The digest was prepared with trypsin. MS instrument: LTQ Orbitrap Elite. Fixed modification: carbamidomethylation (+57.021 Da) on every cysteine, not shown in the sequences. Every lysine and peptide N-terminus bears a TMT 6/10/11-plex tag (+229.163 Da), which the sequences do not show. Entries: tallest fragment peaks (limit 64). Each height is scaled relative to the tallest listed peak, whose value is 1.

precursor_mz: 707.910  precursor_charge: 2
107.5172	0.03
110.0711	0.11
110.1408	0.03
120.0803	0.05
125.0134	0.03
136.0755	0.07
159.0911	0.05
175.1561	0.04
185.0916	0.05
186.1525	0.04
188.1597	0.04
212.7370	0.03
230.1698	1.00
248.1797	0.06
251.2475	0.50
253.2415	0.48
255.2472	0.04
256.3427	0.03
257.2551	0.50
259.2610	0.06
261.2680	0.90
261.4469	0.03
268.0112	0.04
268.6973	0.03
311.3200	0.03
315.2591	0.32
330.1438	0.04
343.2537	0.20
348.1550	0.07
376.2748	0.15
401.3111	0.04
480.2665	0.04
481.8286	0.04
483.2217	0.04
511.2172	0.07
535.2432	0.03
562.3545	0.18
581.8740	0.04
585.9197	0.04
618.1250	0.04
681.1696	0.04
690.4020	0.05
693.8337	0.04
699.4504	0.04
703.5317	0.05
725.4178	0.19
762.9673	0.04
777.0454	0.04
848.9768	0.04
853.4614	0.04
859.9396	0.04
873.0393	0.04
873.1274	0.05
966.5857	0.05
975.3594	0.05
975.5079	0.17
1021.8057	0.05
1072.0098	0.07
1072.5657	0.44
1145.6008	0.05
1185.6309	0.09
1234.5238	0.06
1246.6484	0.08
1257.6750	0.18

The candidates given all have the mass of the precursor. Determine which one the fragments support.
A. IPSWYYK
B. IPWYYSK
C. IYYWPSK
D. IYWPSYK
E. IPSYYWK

Option E. Ion matches (b and y): 4 for A, 4 for B, 3 for C, 3 for D and 8 for E.

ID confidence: firm
Peak identities: 376.2748 y1 +K; 562.3545 y2 +W; 725.4178 y3 +Y; 975.5079 y5 +SY; 1072.5657 y6 +P; 343.2537 b1 +I; 690.4020 b4 +PSY; 853.4614 b5 +Y; 315.2591 a1; 330.1438 int. PSY-H2O; 348.1550 int. PSY; 511.2172 int. PSYY; 136.0755 Y immonium; 159.0911 W immonium; 230.1698 cleaved tag